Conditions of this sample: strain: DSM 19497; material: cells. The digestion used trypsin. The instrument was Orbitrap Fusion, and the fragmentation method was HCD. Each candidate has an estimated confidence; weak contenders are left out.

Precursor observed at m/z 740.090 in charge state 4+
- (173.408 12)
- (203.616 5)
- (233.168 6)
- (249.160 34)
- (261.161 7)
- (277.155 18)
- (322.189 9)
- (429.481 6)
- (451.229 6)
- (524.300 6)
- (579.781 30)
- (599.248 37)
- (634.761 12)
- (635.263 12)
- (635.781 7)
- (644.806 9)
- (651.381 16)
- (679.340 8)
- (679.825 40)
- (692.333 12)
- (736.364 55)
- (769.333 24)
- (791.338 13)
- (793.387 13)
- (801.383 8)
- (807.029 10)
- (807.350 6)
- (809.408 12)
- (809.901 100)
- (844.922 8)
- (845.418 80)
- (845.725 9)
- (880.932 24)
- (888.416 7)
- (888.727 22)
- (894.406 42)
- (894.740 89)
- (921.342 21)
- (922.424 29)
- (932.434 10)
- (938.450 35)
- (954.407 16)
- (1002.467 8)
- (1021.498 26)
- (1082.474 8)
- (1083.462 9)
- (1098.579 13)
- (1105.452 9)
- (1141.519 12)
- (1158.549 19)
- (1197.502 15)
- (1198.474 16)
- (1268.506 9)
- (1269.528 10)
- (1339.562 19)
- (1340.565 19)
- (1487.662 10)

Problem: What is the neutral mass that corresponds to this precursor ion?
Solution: 2956.331 Da, i.e. (m/z − 1.00728) × 4.

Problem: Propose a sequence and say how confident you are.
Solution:
#1 YLFDHDYQDAAFLAQ[+0.9840]HVENVEEFR [0.95]

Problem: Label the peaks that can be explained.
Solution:
233.17  LF-28 internal
249.16  a2
261.16  LF internal
277.16  b2
322.19  y2
451.23  y3
579.78  y9(2+)
599.25  b9(2+)
634.76  b10(2+)
635.26  b10(2+)+i
635.78  y10-17(2+)
679.34  y5
679.83  y11(2+)
736.36  y12(2+)
791.34  b6
793.39  y6
801.38  y13-17(2+)
807.03  y20(3+)
809.90  y13(2+)
845.42  y14(2+)
880.93  y15(2+)
894.41  y22(3+)
894.74  y22(3+)+i
922.42  y7
938.45  y16(2+)
954.41  b7
1002.47  y17(2+)
1021.50  y8
1082.47  b8
1141.52  y19(2+)
1158.55  y9
1197.50  b9
1268.51  b10
1339.56  b11
1340.57  b11+i

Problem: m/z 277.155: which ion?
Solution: m/z 277.155 is assigned as b2, that is, the first 2 residues (YL), charge 1+.

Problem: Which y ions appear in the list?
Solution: y2, y3, y5, y6, y7, y8, y9, y11, y12, y13, y14, y15, y16, y17, y19, y20 and y22.

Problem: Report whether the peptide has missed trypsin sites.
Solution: Missed sites: 0.